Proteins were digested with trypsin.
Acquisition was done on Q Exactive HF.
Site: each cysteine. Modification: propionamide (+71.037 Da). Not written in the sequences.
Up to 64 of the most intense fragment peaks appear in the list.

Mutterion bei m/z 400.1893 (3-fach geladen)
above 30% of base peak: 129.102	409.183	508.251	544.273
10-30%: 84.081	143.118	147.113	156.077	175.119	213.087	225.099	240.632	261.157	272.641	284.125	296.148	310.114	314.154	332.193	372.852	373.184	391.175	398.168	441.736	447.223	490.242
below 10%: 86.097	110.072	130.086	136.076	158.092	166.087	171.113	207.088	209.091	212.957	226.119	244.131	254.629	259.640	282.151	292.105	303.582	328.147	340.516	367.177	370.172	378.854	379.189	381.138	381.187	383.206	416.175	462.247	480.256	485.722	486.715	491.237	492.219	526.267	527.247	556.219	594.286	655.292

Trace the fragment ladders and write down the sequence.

The precursor appears at m/z 400.1893 with charge 3+; its neutral mass is 1197.546 Da.

y series, read from the C-terminus, starting from water plus a proton (19.018):
y1 147.113: +128.095 = K
y2 261.157: +114.044 = N
y3 332.193: +71.036 = A
y4 447.223: +115.030 = D
y5 544.273: +97.050 = P
From the final y ion to the full peptide (MH+): 654.28 = a gap (residues unknown)

Stepping through the b ions from the N-terminus, beginning from a proton (1.007):
b 310.114: +309.107 = a gap (residues unknown)
b 409.183: +99.069 = V
b 508.251: +99.068 = V
b 655.292: +147.041 = M(+15.99)

Partial sequence: [309.107 Da]VVM(ox)PDANK.

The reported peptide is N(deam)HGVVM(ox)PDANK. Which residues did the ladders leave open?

N(deam)HG weighs 309.107, for the gap of 309.107.
The peptide's calculated mass is 1197.545 Da.

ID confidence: 0.99
Explained peaks: imm(K-NH3) at 84.081, imm(H) at 110.072, y1-H2O at 129.102, y1-NH3 at 130.086, y1 at 147.113, internal PD at 213.087, a2 at 225.099, y2-NH3 at 244.131, b5 2+ at 254.629, y2 at 261.157, y5 2+ at 272.641, internal PDA at 284.125, b3-H2O at 292.105, b3 at 310.114, b6 2+ at 328.147, y3 at 332.193, parent-CH4SO 3+ at 378.854, a4 at 381.187, b4-H2O at 391.175, internal PDAN at 398.168, b4 at 409.183, y4 at 447.223, a5 at 480.256, b5-H2O at 490.242, b5 at 508.251, y5-H2O at 526.267, y5-NH3 at 527.247, y5 at 544.273, b6 at 655.292